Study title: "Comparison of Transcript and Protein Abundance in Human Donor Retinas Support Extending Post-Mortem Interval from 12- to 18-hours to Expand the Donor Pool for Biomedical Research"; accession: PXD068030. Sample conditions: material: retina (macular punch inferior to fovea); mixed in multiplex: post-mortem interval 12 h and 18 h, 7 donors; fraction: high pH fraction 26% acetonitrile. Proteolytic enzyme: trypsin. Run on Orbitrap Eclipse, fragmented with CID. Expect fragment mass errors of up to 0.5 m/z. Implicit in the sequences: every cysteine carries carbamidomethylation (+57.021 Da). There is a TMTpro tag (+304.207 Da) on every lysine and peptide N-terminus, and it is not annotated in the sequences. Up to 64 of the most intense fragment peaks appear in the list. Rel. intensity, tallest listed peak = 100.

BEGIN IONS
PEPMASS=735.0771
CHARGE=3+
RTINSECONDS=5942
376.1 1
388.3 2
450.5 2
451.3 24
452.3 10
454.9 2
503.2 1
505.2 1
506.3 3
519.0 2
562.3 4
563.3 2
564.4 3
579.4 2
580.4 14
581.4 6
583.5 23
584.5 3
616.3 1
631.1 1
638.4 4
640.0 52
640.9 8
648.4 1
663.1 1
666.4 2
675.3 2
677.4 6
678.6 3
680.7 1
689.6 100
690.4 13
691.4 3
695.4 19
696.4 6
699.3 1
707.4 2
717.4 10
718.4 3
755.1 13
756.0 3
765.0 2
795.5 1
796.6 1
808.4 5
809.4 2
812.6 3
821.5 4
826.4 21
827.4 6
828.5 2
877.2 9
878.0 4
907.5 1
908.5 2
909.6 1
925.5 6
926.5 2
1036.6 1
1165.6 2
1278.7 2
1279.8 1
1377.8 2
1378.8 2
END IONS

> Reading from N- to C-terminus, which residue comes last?
Lysine [K].

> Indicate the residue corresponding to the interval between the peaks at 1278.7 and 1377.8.
The separation is 99.1, consistent with valine (V) at residue mass 99.1.

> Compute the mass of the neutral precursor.
It comes to 2202.209 Da, via (m/z − 1.00728) × 3.

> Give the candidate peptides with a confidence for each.
VYVELQELVMDEK
Conf.: secure, 99%
Could also be: none found

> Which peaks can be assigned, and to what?
451.3: y1
452.3: y1 isotope
562.3: y2-H2O
580.4: y2
581.4: y2 isotope
583.5: b7++
638.4: a3
640.0: b8++
677.4: y3-H2O
678.6: y3-H2O isotope
689.6: b9++
695.4: y3
696.4: y3 isotope
755.1: b10++
808.4: y4-H2O
809.4: y4-H2O isotope
812.6: b11++
826.4: y4
827.4: y4 isotope
877.2: b12++
925.5: y5
926.5: y5 isotope
1036.6: b6
1165.6: b7
1278.7: b8
1279.8: b8 isotope
1377.8: b9
1378.8: b9 isotope

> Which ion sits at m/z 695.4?
The peak at m/z 695.4 is assigned to y3, which represents the last 3 residues (DEK), charge 1+.

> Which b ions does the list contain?
b6, b7, b8, b9, b10, b11 and b12.